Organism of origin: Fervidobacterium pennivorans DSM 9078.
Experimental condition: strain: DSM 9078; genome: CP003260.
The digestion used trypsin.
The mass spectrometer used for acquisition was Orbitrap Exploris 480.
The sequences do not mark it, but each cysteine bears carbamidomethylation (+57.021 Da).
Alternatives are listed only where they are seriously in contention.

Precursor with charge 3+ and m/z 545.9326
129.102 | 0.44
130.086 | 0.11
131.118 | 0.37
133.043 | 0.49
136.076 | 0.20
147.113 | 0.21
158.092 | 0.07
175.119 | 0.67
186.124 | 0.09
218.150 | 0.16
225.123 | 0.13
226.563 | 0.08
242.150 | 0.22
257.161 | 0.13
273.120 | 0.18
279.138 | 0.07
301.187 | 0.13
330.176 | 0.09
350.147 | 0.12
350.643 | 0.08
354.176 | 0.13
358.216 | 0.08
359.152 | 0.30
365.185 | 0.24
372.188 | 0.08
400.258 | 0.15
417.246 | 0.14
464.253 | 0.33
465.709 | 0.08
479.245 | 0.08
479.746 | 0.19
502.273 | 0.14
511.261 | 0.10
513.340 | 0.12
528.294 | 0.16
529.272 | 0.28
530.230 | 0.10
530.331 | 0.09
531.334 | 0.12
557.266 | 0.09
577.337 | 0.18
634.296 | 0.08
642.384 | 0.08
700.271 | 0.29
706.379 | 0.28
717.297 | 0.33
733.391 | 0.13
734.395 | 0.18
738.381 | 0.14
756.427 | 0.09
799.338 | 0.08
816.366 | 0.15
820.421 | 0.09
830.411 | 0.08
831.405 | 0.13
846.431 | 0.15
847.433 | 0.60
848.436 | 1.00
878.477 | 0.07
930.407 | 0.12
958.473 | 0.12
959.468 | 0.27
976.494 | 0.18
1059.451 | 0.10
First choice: CPSRTDVNELVM(+15.99)AK
Estimated probability: 0.99
Alternatives: nothing close
Modifications: oxidation on M12
Chemical formula: C66H114N20O24S2
Monoisotopic mass: 1634.7756 Da
Cleavages seen: 9 of 13
From protein: Maltose-binding periplasmic protein (Ferpe_0984, H9UC51)
Taxon: Fervidobacterium pennivorans
Precursor neutral mass: 1634.776 Da
Peak annotations: y1-H2O = 129.102, y1-NH3 = 130.086, a1 = 133.043, y1 = 147.113, y2 = 218.150, y3-CH4SO = 301.187, b6-H2O++ = 350.147, b6-NH3++ = 350.643, b6++ = 359.152, y3 = 365.185, y4-CH4SO = 400.258, y4 = 464.253, b8++ = 465.709, y5-CH4SO = 513.340, b9++ = 530.230, internal PSRTD = 557.266, y5 = 577.337, y6-CH4SO = 642.384, b6-NH3 = 700.271, y6 = 706.379, b6 = 717.297, y13++ = 738.381, y7-CH4SO = 756.427, b7-NH3 = 799.338, b7 = 816.366, y7 = 820.421, b8 = 930.407, b9 = 1059.451